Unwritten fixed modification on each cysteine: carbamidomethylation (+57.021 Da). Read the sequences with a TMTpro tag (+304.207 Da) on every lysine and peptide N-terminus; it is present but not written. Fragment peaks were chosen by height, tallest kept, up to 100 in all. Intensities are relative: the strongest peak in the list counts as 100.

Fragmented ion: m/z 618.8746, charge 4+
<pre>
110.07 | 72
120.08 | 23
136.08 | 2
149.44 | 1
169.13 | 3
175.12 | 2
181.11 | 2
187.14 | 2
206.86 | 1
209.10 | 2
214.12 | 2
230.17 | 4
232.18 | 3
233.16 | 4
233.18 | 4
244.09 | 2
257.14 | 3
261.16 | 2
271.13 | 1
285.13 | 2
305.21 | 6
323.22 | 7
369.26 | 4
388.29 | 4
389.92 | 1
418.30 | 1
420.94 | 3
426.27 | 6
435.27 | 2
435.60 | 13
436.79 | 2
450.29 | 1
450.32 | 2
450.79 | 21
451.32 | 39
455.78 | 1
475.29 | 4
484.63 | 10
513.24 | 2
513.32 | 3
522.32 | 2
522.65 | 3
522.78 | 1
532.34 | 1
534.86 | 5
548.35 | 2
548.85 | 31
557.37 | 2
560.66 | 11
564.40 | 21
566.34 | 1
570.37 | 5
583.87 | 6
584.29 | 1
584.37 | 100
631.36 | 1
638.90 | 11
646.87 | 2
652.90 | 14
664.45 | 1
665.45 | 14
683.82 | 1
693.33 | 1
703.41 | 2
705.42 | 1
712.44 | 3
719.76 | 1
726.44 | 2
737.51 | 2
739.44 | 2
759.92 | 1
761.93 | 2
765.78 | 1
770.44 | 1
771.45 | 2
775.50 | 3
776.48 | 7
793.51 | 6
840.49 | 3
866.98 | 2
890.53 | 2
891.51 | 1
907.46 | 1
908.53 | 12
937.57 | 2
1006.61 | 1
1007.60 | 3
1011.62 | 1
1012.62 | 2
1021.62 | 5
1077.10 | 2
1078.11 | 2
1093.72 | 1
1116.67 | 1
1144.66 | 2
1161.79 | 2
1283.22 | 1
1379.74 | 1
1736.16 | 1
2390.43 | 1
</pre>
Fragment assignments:
| m/z | ion |
|---|---|
| 451.32 | y1 +K |
| 564.40 | y2 +L |
| 665.45 | y3 +T |
| 793.51 | y4 +Q |
| 908.53 | y5 +D |
| 1021.62 | y6 +I |
| 737.51 | b1 +K |
| 369.26 | b1^2 |
| 450.79 | b2^2 +Y |
| 548.85 | b4^2 +PV |
| 584.37 | b5^2 +A |
| 652.90 | b6^2 +H |
| 435.60 | b6^3 |
| 726.44 | b7^2 +F |
| 484.63 | b7^3 |
| 522.32 | b8^3 +I |
| 840.49 | b9^2 +D |
| 560.66 | b9^3 |
| 775.50 | y4-18 |
| 776.48 | y4-17 |
| 890.53 | y5-18 |
| 891.51 | y5-17 |
| 181.11 | AH-28 internal |
| 209.10 | AH internal |
| 233.16 | FI-28 internal |
| 244.09 | DQ internal |
| 257.14 | HF-28 internal |
| 261.16 | FI internal |
| 285.13 | HF internal |
| 513.24 | HFID internal |
| 110.07 | imm. H |
| 120.08 | imm. F |
| 136.08 | imm. Y |
| 305.21 | intact tag |
| 522.65 | b8^3 13C |
Peptide: KYPVAHFIDQTLK
How sure: almost certain
Theoretical neutral mass: 2471.4722 Da; Share of listed intensity explained: 76%; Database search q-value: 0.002; Residues whose order the peaks leave open: P3-V4

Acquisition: Sample origin: Homo sapiens. The digesting enzyme was trypsin. Precursors were fragmented using HCD; instrument: Orbitrap Exploris 480.